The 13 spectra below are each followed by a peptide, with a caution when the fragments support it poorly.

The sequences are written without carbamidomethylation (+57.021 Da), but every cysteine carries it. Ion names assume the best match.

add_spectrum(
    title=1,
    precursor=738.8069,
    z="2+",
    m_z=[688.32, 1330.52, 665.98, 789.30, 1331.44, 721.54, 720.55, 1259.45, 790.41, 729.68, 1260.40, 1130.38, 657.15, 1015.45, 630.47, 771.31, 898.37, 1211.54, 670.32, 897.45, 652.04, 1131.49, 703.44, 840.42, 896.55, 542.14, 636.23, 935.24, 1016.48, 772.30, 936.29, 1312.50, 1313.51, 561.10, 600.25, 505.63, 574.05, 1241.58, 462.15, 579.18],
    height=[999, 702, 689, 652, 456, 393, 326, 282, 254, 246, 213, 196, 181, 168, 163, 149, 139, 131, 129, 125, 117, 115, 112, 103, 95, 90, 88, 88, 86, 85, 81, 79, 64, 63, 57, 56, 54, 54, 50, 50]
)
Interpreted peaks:
y(4)	462.15
y(6) +PE	688.32
y(8) +SC	935.24
b(4)	542.14
b(6) +SC	789.30
b(8) +PE	1015.45
b(9) +D	1130.38
b(10) +E	1259.45
b(10)++	630.47
b(11) +A	1330.52
b(11)++	665.98
y(5)-NH3	574.05
y(6)-H2O	670.32
b(6)-H2O	771.31
b(10)-H2O	1241.58
b(11)-H2O	1312.50
precursor-H2O++	729.68
b(6)-H2O 13C	772.30
b(6) 13C	790.41
b(8) 13C	1016.48
b(9) 13C	1131.49
b(10) 13C	1260.40
b(11) 13C	1331.44
Interpretation: LTW[Trp->Kynurenin]HSCPEDEAQ
Match probability: 0.85

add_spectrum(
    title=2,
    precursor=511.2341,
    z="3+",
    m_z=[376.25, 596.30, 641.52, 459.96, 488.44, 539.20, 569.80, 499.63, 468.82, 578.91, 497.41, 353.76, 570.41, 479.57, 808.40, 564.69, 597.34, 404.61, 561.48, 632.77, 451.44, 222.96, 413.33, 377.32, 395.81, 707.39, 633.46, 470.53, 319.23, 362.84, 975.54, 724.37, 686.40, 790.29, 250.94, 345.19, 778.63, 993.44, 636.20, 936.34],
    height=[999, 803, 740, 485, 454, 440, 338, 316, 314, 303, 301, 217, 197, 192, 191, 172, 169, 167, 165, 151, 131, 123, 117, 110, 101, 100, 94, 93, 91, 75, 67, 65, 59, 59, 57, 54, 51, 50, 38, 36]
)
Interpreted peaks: no assignments
Interpretation: none found

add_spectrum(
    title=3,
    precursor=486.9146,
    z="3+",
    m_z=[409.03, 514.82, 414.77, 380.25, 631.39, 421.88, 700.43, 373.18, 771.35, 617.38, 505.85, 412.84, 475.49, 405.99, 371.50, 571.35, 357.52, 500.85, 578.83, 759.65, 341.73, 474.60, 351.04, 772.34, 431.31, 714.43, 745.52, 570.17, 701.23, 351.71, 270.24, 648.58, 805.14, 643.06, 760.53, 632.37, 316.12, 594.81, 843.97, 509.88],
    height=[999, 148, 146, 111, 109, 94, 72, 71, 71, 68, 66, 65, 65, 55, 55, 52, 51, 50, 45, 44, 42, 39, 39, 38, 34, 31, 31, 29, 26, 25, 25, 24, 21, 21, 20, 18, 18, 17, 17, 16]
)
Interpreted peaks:
y(3) +QQR	431.31
y(5) +GE[Methyl]	631.39
y(6)++ +Q	380.25
b(2) +LR	270.24
b(5) +AET	571.35
b(6) +E	700.43
b(7)++ +Q	414.77
b(9)++ +GE[Methyl]	514.82
b(10)++ +Q	578.83
b(11)++ +Q	643.06
y(5) 13C	632.37
Interpretation: LRAETEQGE[Methyl]QQR
Match probability: 0.75
Alternatives: LRAETE[Methyl]QGEQQR (confidence 0.10)

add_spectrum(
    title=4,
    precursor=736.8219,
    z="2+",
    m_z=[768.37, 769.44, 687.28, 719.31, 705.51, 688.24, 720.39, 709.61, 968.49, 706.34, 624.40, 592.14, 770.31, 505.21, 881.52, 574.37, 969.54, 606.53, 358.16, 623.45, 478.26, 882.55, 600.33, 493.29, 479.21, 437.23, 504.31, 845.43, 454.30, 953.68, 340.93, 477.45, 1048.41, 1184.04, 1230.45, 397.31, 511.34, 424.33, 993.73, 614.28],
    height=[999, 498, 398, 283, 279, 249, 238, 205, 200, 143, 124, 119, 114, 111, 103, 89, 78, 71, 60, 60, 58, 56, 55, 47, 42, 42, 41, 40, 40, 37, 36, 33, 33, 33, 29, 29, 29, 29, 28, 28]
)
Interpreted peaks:
y(3) +M[Oxidation]DR	437.23
y(4) +Y	600.33
y(6) +PA	768.37
y(7) +L	881.52
y(8) +S	968.49
y(10) +DF	1230.45
b(3) +[Delta:H(2)C(2)]-SED	358.16
b(4) +F	505.21
b(5) +S	592.14
b(6) +L	705.51
b(5)-H2O	574.37
b(6)-H2O	687.28
a(8)	845.43
b(6) 13C	706.34
y(6) 13C	769.44
y(7) 13C	882.55
y(8) 13C	969.54
Interpretation: [Delta:H(2)C(2)]-SEDFSLPAYM[Oxidation]DR
Match probability: 0.85

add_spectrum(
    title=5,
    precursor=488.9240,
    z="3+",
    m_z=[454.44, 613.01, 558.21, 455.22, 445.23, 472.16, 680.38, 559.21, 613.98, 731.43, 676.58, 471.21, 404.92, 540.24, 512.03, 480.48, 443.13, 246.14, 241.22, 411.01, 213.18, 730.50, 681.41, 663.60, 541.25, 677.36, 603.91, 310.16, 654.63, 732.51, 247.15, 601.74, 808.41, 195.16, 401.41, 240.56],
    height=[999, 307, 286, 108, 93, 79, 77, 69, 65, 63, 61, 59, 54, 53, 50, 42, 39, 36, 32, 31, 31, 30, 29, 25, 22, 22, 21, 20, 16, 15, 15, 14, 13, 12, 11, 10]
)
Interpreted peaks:
y(5)	680.38
y(6) +K	808.41
y(6)++	404.92
y(7)++ +V	454.44
y(8)++ +D	512.03
y(10)++ +SD	613.01
y(11)++ +T	663.60
b(2) +[Delta:H(2)C(2)]-LT	241.22
b(4) +SD	443.13
b(5) +D	558.21
y(7)-H2O++	445.23
b(5)-H2O	540.24
a(2)	213.18
b(5)-H2O 13C	541.25
b(5) 13C	559.21
y(5) 13C	681.41
Interpretation: [Delta:H(2)C(2)]-LTSDDVKEQIYK
Match probability: 0.85

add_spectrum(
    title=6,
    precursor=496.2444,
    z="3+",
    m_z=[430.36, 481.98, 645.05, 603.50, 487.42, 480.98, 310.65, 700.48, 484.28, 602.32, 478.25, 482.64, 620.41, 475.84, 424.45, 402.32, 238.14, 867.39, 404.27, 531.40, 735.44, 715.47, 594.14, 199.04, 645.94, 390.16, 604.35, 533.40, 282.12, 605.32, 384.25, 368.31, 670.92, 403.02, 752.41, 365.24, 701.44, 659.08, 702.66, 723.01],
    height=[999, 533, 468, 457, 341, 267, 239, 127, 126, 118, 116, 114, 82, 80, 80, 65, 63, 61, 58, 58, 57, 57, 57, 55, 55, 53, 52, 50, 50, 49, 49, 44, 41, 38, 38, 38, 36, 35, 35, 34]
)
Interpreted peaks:
y(3) +TRK	404.27
y(5) +SE	620.41
y(5)++	310.65
y(6) +D	735.44
y(10)++	603.50
y(11)++ +T[Dehydrated]	645.05
y(11)+++	430.36
b(2) +TP	199.04
b(3) +T[Dehydrated]	282.12
b(7)	752.41
b(8) +D	867.39
b(12)++	670.92
y(5)-H2O	602.32
Interpretation: TPT[Dehydrated]PEPFDSETRK
Match probability: 0.55
Alternatives: TPTPEPFD[Dehydrated]SETRK (confidence 0.15); TPTPE[Dehydrated]PFDSETRK (confidence 0.10)

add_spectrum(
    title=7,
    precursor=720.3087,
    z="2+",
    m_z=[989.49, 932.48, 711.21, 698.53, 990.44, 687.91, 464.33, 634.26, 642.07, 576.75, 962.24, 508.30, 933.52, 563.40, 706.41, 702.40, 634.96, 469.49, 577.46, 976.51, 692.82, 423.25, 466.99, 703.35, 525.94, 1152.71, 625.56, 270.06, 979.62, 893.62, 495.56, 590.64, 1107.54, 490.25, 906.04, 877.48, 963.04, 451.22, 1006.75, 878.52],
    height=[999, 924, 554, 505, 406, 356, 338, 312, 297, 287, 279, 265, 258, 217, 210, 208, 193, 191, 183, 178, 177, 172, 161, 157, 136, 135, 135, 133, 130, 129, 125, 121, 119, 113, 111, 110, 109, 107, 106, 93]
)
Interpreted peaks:
y(3) +CER	464.33
y(4) +V	563.40
y(5) +E[Methyl]	706.41
y(7) +PE	932.48
y(7)++	466.99
y(8) +G	989.49
y(8)++	495.56
y(9) +Y	1152.71
y(9)++	576.75
y(10)++ +D	634.26
b(4)	451.22
b(5) +G	508.30
b(8) +PEE[Methyl]	877.48
b(9) +V	976.51
b(5)-H2O	490.25
a(4)	423.25
precursor-H2O++	711.21
y(7) 13C	933.52
y(8) 13C	990.44
Interpretation: ATDYGPEE[Methyl]VCER
Match probability: 0.80
Alternatives: ATDYGPE[Methyl]EVCER (confidence 0.05)

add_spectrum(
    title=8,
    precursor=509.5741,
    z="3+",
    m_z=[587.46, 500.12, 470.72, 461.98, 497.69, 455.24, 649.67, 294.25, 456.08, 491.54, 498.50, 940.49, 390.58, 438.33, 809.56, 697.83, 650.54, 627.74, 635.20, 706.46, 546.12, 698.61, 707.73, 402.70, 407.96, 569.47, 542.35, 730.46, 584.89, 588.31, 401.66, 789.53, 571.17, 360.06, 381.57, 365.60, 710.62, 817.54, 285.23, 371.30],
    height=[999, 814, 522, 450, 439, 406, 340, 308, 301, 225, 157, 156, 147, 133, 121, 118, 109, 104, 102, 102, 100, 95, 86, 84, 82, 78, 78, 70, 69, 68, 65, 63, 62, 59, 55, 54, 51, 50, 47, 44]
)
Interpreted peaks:
y(5)++	294.25
y(6) +E[Methyl]	730.46
y(6)++	365.60
y(7) +S	817.54
y(12)++	706.46
b(8)	940.49
b(8)++	470.72
b(11)++ +PSE	627.74
b(8)-H2O++	461.98
b(7)-H2O++ or b(7)-NH3++	390.58
y(5) or y(10)++	587.46
y(12)-NH3++ or y(12)-H2O++	697.83
Interpretation: DTHDQLSE[Methyl]PSEVR
Match probability: 0.40

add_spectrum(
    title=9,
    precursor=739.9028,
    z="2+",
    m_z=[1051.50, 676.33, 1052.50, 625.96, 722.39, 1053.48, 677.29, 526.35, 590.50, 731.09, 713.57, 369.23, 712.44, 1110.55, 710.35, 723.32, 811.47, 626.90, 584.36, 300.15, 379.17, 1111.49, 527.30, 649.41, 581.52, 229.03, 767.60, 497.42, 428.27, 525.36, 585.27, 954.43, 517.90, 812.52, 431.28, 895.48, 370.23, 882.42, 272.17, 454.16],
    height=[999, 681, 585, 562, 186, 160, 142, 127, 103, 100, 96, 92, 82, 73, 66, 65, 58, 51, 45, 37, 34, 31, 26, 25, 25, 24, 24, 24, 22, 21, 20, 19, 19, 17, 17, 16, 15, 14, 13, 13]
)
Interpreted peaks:
y(3) +PPR	369.23
y(5) +SQ	584.36
y(6) +Q	712.44
y(7) +V	811.47
y(9) +PE[Methyl]	1051.50
y(9)++	526.35
y(10)++ +K	590.50
y(11)++ +A	625.96
b(2) +VE	229.03
b(3) +A	300.15
b(4) +K	428.27
b(5) +P	525.36
b(7) +E[Methyl]V	767.60
b(8) +Q	895.48
b(10) +SQ	1110.55
y(10)-H2O++	581.52
precursor-H2O++	731.09
y(3) 13C	370.23
y(5) 13C	585.27
y(7) 13C	812.52
y(9) 13C	1052.50
b(10) 13C	1111.49
Interpretation: VEAKPE[Methyl]VQSQPPR
Match probability: 0.90

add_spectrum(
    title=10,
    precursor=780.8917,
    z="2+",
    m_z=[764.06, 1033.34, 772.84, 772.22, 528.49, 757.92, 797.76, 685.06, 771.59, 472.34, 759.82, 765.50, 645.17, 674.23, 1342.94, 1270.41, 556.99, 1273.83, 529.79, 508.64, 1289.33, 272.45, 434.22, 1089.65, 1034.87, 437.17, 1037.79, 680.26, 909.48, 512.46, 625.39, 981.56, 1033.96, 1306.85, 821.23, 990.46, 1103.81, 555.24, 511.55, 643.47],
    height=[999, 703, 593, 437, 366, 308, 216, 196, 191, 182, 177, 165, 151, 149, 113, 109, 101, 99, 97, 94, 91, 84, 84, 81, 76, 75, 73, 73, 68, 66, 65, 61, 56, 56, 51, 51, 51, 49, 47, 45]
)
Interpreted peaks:
y(2) +PR	272.45
y(4) +KK	528.49
y(5) +N[Deamidated]	643.47
y(7) +GP	797.76
y(9) +YE	1089.65
y(11)++ +EE	674.23
b(4)	472.34
b(7) +YEG	821.23
b(9) +PN[Deamidated]	1033.34
y(4)-NH3	511.55
y(5)-H2O	625.39
y(8)-NH3	909.48
precursor-H2O++	772.22
precursor-NH3++	772.84
Interpretation: GREEYEGPN[Deamidated]KKPR
Match probability: 0.99

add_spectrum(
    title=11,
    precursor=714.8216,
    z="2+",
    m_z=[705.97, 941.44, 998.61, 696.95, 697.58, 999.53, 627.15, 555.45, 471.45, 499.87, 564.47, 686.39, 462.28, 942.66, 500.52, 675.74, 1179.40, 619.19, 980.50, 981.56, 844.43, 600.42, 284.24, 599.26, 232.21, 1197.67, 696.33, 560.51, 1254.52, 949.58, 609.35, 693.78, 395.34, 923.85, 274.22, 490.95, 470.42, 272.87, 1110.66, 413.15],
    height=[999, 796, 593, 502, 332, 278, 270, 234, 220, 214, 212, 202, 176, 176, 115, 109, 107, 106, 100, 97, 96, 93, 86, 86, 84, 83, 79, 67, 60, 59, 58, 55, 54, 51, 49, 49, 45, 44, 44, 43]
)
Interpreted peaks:
y(2) +GR	232.21
y(4) +TE	462.28
y(5) +H	599.26
y(6) +S	686.39
y(8) +GT	844.43
y(9) +P	941.44
y(9)++	471.45
y(10) +G	998.61
y(10)++	499.87
y(11)++ +E	564.47
b(12)	1197.67
b(13) +G	1254.52
y(10)-H2O	980.50
y(10)-H2O++	490.95
y(11)-NH3	1110.66
y(11)-H2O++	555.45
b(3)-H2O	284.24
b(4)-H2O	413.15
b(5)-H2O	470.42
b(10)-H2O	949.58
a(3)	274.22
precursor-H2O++	705.97
y(10) 13C	999.53
Interpretation: GTE[Methyl]EGPGTSHTEGR
Match probability: 0.85

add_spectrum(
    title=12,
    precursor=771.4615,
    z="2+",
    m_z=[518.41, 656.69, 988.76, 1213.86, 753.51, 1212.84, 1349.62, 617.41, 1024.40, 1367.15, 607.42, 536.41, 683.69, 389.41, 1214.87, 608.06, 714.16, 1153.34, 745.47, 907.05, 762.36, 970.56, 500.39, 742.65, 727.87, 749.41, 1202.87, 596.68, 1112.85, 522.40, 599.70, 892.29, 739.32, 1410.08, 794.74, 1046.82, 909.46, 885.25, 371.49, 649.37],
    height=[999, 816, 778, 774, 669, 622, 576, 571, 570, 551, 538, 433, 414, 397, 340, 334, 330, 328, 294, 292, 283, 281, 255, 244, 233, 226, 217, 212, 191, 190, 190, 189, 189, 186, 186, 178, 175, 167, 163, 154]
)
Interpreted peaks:
y(3) +TLR	389.41
y(4) +E	518.41
y(5) +V	617.41
y(8) +VEE[Methyl]	988.76
y(10) +TI	1202.87
y(4)-H2O	500.39
y(8)-H2O	970.56
b(5)-H2O	536.41
precursor-H2O++	762.36
Interpretation: ILITIVEE[Methyl]VETLR
Match probability: 0.20
Alternatives: ILITIVE[Methyl]EVETLR (confidence 0.15)

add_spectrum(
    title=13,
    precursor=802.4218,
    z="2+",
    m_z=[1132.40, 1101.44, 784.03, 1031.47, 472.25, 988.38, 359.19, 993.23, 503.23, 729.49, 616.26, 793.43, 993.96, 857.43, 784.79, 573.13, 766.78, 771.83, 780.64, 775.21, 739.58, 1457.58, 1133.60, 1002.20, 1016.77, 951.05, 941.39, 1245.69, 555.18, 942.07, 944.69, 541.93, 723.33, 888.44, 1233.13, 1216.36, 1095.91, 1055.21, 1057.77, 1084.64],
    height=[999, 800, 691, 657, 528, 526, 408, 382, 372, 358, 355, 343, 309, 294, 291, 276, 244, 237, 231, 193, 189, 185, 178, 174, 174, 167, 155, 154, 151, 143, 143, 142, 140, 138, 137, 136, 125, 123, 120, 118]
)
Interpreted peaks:
y(4)	503.23
y(5) +L	616.26
y(6) +I	729.49
y(7) +Q	857.43
y(9) +SS	1031.47
y(10) +T	1132.40
y(11) +I	1245.69
b(3) +[Acetyl]-MAN	359.19
b(4) +I	472.25
b(5) +T	573.13
b(9)	988.38
b(10) +L	1101.44
b(11) +D	1216.36
b(13) +QL	1457.58
b(5)-H2O	555.18
precursor-H2O++	793.43
Interpretation: [Acetyl]-MANITSSQILDQLK
Match probability: 0.90

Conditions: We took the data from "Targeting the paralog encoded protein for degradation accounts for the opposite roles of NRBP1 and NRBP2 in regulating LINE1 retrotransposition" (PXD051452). Sample origin: Homo sapiens. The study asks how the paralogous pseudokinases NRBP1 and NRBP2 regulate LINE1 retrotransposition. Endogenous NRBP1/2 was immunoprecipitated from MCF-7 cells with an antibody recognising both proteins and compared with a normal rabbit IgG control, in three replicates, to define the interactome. Protein cleavage by trypsin. The fragment scans are low resolution (about ±0.5 m/z).